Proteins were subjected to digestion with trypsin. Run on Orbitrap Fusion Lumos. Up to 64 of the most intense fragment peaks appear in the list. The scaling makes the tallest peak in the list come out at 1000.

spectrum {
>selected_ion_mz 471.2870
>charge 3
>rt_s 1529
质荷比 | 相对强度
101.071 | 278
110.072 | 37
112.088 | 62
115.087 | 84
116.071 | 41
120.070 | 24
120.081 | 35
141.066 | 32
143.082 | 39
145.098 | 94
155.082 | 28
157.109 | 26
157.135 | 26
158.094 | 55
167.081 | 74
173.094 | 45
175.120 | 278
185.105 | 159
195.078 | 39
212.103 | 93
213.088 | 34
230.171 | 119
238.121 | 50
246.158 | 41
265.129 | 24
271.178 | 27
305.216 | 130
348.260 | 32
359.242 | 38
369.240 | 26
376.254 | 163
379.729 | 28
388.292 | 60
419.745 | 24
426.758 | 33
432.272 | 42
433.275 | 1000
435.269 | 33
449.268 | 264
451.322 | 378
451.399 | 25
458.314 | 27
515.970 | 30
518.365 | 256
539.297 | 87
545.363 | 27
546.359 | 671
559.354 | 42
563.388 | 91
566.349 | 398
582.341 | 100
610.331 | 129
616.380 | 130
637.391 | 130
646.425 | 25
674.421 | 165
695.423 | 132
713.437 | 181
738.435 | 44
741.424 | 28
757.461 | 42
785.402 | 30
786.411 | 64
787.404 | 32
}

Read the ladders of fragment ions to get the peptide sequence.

The precursor has m/z 471.2870 and charge 3+, which gives a neutral mass of 1410.839 Da.

y ladder from the C-terminus, baseline water + proton = 19.018:
y1 451.322: +432.304 = K(+304.21)
y2 566.349: +115.027 = D
y3 637.391: +71.042 = A
y4 738.435: +101.044 = T
Between the last y ion and the whole peptide (MH+): 673.41 = residues left unassigned

We read the b series from the N-terminus, starting from a proton (1.007):
b1 376.254: +375.247 = A with the terminal +304.21
b2 433.275: +57.021 = G
b3 546.359: +113.084 = L/I
b4 674.421: +128.062 = Q

The peptide (+304.21)-AGLQTADK(+304.21) is the match, with a theoretical mass of 1410.833 Da. The masses do not tell L from I, so that choice is not read from the ladders.

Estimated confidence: 0.99
Fragment ions: 101.071 -> imm(Q), 145.098 -> internal-TA-CO, 155.082 -> internal-TA-H2O, 173.094 -> internal-TA, 305.216 -> whole tag, 348.260 -> a1, 376.254 -> b1, 433.275 -> b2, 451.322 -> y1, 518.365 -> a3, 546.359 -> b3, 566.349 -> y2, 637.391 -> y3, 646.425 -> a4, 674.421 -> b4, 738.435 -> y4, 757.461 -> b5-H2O